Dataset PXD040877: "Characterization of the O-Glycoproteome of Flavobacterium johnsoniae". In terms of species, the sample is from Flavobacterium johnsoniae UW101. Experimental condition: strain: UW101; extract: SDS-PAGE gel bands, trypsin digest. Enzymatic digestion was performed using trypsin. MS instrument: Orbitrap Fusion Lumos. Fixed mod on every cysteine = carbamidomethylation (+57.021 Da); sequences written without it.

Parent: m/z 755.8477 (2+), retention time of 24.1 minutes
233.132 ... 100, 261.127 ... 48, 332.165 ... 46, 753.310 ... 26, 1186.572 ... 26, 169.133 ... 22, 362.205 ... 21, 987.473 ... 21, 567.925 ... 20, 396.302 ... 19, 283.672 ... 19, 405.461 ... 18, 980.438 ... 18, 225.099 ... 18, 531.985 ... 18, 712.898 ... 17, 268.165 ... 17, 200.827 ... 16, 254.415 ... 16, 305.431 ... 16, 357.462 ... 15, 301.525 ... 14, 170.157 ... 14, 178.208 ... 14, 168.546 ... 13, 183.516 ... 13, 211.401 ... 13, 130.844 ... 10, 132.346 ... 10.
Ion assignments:
- 233.132: a2
- 261.127: b2
- 268.165: b3-CH4SO
- 332.165: b3
- 362.205: y4
- 753.310: y7
- 980.438: y9
- 987.473: y10-CH4SO
- 1186.572: y12-CH4SO
Suggested sequence: M[+15.9949]IAQANIEM[+15.9949]DASGK
Estimated probability: 90%
Alternative assignments: nothing close
Modified residues: oxidation on M1 and oxidation on M9
Calculated mass: 1509.6803 Da
Precursor error: +0.3 ppm
Intensity explained: 51%
Cleavages seen: 5 of 13
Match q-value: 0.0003
Protein match: DNA-directed RNA polymerase subunit beta (rpoB, A5FIJ3)
Protein positions: 577-590
Species: Flavobacterium johnsoniae
Neutral mass: 1509.681 Da
Residues whose order the peaks leave open: M1-I2, Q4-A5, N6-I7, E8-D10, A11-K14